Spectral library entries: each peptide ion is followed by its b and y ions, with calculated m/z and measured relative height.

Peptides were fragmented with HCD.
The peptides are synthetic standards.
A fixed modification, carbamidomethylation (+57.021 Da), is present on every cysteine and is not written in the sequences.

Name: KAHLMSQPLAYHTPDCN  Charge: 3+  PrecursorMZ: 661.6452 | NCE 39
133.061 / 1000 <y1>, 200.139 / 106 <b2>, 291.165 / 75 <b5++>, 293.091 / 299 <y2>, 334.681 / 64 <b6++>,
337.198 / 227 <b3>, 398.710 / 126 <b7++>, 408.118 / 61 <y3>, 447.237 / 93 <b8++>, 450.282 / 305 <b4>,
503.779 / 66 <b9++>, 505.171 / 392 <y4>, 581.323 / 178 <b5>, 606.219 / 96 <y5>, 668.355 / 115 <b6>,
743.278 / 78 <y6>, 796.413 / 370 <b7>, 1077.587 / 69 <b10>, 1240.651 / 70 <b11>

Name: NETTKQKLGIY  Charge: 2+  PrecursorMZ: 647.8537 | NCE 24
182.081 / 166 <y1>, 244.093 / 555 <b2>, 295.165 / 93 <y2>, 345.140 / 151 <b3>, 352.187 / 91 <y3>,
446.188 / 60 <b4>, 465.271 / 104 <y4>, 472.264 / 118 <b8++>, 526.311 / 610 <y9++>, 557.317 / 1000 <b10++>,
574.283 / 91 <b5>, 590.832 / 131 <y10++>, 593.366 / 112 <y5>, 702.342 / 102 <b6>, 721.424 / 245 <y6>,
830.437 / 137 <b7>, 849.519 / 170 <y7>, 943.521 / 277 <b8>, 950.567 / 252 <y8>, 1000.542 / 124 <b9>,
1051.615 / 376 <y9>

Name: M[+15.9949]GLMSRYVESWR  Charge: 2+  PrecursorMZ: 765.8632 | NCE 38
175.119 / 1000 <y1>, 205.064 / 141 <b2>, 318.148 / 189 <b3>, 361.198 / 134 <y2>, 448.230 / 715 <y3>,
498.257 / 238 <y7++>, 541.773 / 93 <y8++>, 577.273 / 269 <y4>, 607.293 / 65 <y9++>, 663.835 / 46 <y10++>,
676.341 / 303 <y5>, 692.346 / 610 <y11++>, 839.405 / 600 <y6>, 1083.496 / 69 <b9>

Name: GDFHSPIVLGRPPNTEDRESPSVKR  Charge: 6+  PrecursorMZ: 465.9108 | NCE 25
173.056 / 42 <b2>, 175.119 / 25 <y1>, 201.645 / 5 <y3++>, 293.687 / 20 <y5++>, 303.214 / 18 <y2>,
320.186 / 8 <y8+++>, 321.138 / 63 <b6++>, 337.203 / 12 <y6++>, 358.528 / 37 <y9+++>, 377.680 / 34 <b7++>,
402.282 / 22 <y3>, 427.214 / 14 <b8++>, 435.225 / 22 <y11+++>, 479.775 / 17 <y8++>, 489.314 / 17 <y4>,
505.590 / 5 <y13+++>, 537.289 / 31 <y9++>, 537.941 / 35 <y14+++>, 544.215 / 60 <b5>, 586.367 / 7 <y5>,
589.975 / 19 <y15+++>, 590.317 / 16 <b11++>, 601.810 / 29 <y10++>, 608.982 / 1000 <y16+++>, 641.268 / 41 <b6>,
646.677 / 516 <y17+++>, 652.334 / 33 <y11++>, 679.699 / 39 <y18+++>, 709.355 / 8 <y12++>, 717.394 / 6 <y19+++>,
754.352 / 173 <b7>, 806.408 / 22 <y14++>, 853.420 / 33 <b8>